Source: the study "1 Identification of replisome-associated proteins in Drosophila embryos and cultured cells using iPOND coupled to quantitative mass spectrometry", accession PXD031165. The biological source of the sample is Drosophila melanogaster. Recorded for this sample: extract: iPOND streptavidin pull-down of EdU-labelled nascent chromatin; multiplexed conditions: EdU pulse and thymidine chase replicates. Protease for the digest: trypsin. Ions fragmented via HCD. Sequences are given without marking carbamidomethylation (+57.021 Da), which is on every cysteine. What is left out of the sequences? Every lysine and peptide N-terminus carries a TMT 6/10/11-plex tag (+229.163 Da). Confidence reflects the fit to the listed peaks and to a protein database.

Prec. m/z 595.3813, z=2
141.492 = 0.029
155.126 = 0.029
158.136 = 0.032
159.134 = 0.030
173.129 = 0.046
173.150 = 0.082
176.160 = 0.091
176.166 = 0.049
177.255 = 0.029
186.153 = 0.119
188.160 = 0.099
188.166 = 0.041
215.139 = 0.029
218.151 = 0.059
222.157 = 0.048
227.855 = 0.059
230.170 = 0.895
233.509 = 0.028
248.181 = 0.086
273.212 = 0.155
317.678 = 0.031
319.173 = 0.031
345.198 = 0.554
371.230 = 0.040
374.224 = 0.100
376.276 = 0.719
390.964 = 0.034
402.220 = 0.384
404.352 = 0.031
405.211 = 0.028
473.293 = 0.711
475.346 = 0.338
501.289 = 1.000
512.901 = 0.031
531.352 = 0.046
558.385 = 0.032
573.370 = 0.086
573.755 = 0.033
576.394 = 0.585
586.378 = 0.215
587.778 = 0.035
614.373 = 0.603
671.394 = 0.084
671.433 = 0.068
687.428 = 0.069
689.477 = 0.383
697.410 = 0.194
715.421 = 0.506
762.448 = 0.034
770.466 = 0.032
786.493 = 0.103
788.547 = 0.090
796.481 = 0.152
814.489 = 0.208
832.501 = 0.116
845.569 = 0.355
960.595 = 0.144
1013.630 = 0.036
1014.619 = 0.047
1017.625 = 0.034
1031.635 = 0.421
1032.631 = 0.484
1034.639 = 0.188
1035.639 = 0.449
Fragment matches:
y1 +K	376.276
y2 +V	475.346
y3 +T	576.394
y4 +I	689.477
y5 +V	788.547
y6 +G	845.569
b1 +D	345.198
b2 +G	402.220
b3 +V	501.289
b4 +I	614.373
b5 +T	715.421
b6 +V	814.489
y3-H2O	558.385
b5-H2O	697.410
b6-H2O	796.481
a2	374.224
a3	473.293
a5	687.428
a6	786.493
prec-H2O^2	586.378
internal IT	215.139
internal GVIT	371.230
tag ion	230.170
Putative peptide: DGVITVK (prob. 0.99)
PTMs: only the fixed ones
Chemical formula: C48[13C]8H98N10[15N]2O15
Calculated monoisotopic mass: 1188.7484 Da
Error: -0.3 ppm
Backbone bonds with an ion: 6 of 6
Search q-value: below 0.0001
Residues whose order the peaks leave open: none